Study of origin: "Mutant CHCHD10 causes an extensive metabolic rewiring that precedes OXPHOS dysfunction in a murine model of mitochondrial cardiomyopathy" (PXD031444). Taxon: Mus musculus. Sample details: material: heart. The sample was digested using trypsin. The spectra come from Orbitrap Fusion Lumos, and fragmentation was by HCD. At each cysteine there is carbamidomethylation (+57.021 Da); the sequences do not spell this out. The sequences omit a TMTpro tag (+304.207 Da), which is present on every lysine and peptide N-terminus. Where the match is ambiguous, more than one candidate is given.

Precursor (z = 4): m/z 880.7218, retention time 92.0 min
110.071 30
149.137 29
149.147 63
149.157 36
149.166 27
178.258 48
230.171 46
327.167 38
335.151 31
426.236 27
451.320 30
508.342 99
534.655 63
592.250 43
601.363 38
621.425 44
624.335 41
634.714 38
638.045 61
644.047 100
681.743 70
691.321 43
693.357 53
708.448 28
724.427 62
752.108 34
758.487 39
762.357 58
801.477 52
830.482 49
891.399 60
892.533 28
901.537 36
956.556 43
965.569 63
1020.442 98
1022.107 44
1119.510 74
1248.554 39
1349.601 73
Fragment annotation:
- y2, 335.151
- y4, 592.250
- y5, 691.321
- y6, 762.357
- y7, 891.399
- y8, 1020.442
- y9, 1119.510
- y10, 1248.554
- y11, 1349.601
- b4 2+, 708.448
- b6 2+, 801.477
- b6 3+, 534.655
- b8 2+, 901.537
- b8 3+, 601.363
- b9 2+, 965.569
- b9 3+, 644.047
- b10 2+, 1022.107
- b10 3+, 681.743
- b11 3+, 724.427
- b8-H2O 2+, 892.533
- b9-H2O 2+, 956.556
Possible peptides:
1. KKMDADLSQLQTEVEEAVQECR (0.99)
Modifications: only the fixed ones
Elemental formula: C130[13C]21H254N34[15N]6O50S2
Calculated monoisotopic mass: 3518.8531 Da
Precursor mass error: +1.4 ppm
Intensity explained: 58%
Bonds covered: 14 of 21
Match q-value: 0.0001
From protein: Myosin-7 (Myh7, Q91Z83)
Order not shown by the fragments: K1-D4, A5-D6, L7-S8, Q19-E20, C21-R22